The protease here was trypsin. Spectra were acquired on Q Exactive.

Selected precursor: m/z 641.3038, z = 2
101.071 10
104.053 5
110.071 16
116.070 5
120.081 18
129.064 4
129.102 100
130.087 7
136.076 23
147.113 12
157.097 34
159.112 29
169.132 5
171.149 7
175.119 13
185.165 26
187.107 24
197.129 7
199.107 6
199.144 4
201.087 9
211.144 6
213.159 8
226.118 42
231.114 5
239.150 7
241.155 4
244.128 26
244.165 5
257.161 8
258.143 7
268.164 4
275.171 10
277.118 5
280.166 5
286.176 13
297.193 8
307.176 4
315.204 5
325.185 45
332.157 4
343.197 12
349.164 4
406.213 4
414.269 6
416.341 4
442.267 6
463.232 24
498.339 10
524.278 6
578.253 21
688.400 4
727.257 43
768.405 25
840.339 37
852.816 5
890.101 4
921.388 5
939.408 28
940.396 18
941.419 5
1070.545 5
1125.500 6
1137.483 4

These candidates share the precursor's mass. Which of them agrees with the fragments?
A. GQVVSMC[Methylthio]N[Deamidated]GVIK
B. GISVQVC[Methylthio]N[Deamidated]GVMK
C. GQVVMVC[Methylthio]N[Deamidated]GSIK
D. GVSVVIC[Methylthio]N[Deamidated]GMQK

Pick D, GVSVVIC[Methylthio]N[Deamidated]GMQK. Matched b and y ion counts: 1 for A, 2 for B, 1 for C and 13 for D.

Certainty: 99%
Ion assignments: 147.113 y(1), 275.171 y(2), 406.213 y(3), 463.232 y(4), 578.253 y(5), 727.257 y(6), 840.339 y(7), 939.408 y(8), 1125.500 y(10), 157.097 b(2), 244.128 b(3), 343.197 b(4), 442.267 b(5), 130.087 y(1)-NH3, 257.161 y(2)-H2O, 258.143 y(2)-NH3, 226.118 b(3)-H2O, 325.185 b(4)-H2O, 129.102 a(2), 315.204 a(4), 414.269 a(5), 159.112 internal VS-CO, 171.149 internal VV-CO, 185.165 internal VI-CO, 187.107 internal VS, 199.144 internal VV, 213.159 internal VI, 268.164 internal VSV-H2O, 286.176 internal VSV, 101.071 immonium Q, 104.053 immonium M